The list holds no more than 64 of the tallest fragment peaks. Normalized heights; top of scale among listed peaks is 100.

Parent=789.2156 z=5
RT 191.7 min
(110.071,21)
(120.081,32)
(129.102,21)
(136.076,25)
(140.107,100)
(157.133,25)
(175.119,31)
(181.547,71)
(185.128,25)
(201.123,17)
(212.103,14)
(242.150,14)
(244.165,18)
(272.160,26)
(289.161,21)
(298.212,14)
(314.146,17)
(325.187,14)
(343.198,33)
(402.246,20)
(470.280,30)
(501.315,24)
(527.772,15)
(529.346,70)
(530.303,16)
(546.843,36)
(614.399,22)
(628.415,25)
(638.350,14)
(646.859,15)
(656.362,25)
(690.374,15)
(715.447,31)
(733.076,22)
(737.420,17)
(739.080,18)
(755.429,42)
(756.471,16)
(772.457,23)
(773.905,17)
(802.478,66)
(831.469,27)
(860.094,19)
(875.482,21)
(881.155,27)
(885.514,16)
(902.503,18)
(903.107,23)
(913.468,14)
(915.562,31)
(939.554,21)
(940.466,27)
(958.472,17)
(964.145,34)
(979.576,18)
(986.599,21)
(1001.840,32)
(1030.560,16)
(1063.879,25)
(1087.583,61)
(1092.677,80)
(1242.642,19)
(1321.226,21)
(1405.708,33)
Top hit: SK[+56.0262]ALEAVK[+56.0262]LAIEAGFHHIDSAHVYNNEEQVGLAIR (very weak, 35%)
Precursor neutral mass: 3941.042 Da
Annotation: 110.071 = immonium H | 120.081 = immonium F | 136.076 = immonium Y | 175.119 = y1 | 242.150 = internal-GLA | 244.165 = a2 | 272.160 = b2 | 298.212 = internal-LAI | 325.187 = b3-H2O | 343.198 = b3 | 470.280 = b8^2 | 529.346 = y5 | 628.415 = y6 | 638.350 = b6-H2O | 656.362 = b6 | 737.420 = b7-H2O | 755.429 = b7 | 756.471 = y7 | 885.514 = y8 | 939.554 = b8 | 940.466 = y25^3 | 964.145 = y26^3 | 1001.840 = y27^3 | 1242.642 = y11 | 1405.708 = y12

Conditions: Species in the dataset: Escherichia coli and Homo sapiens. Sample details: strain: A549; material: cells; treatment: no fixation; dose: 1 mM labeling reagent; time: 30 min labeling; medium: Ham's F-12K with 10% FBS. The protease here was trypsin. Fragmentation by HCD; spectra measured on Orbitrap Eclipse.